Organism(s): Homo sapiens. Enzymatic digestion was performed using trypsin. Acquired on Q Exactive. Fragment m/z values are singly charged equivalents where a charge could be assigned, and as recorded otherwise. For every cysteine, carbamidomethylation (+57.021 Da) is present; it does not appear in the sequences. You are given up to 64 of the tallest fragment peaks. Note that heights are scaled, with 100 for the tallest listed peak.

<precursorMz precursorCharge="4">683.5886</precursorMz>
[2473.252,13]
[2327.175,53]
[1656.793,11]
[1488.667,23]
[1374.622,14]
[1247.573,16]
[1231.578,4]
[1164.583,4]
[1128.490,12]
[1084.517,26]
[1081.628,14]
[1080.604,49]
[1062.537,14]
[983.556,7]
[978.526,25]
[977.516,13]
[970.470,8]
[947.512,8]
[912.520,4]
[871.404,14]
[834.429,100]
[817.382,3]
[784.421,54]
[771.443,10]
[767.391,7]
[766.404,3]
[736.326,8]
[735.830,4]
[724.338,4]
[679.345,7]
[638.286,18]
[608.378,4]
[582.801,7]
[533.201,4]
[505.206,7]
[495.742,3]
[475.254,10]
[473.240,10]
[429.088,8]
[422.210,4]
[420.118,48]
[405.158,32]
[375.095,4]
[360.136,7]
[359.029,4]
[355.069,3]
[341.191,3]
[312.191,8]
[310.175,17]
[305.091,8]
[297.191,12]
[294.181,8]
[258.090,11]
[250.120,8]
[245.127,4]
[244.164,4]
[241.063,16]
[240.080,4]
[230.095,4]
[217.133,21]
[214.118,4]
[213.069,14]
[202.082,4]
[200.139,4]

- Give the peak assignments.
  310.175 -> y2 +YK; 473.240 -> y3 +Y; 784.421 -> y6 +PTL; 912.520 -> y7 +K; 983.556 -> y8 +A; 1080.604 -> y9 +P; 2327.175 -> y20; 258.090 -> b2 +CP; 405.158 -> b3 +F; 1128.490 -> b10; 638.286 -> b11^2 +F; 1374.622 -> b12 +V; 1488.667 -> b13 +N; 766.404 -> y6-H2O; 767.391 -> y6-NH3; 240.080 -> b2-H2O; 735.830 -> b13-H2O^2; 736.326 -> b13-NH3^2; 230.095 -> a2; 294.181 -> int PTL-H2O; 297.191 -> int PAK; 312.191 -> int PTL; 341.191 -> int PSR; 475.254 -> int PTLY; 608.378 -> int PAKPTL

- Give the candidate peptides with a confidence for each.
  CPFPSRPDNGFVNYPAKPTLYYK
How sure: 99%

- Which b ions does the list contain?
  b2, b3, b10, b11, b12 and b13.

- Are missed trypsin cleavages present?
  None present.

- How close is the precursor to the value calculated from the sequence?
  The expected m/z is 683.5889, making the error -0.4 ppm.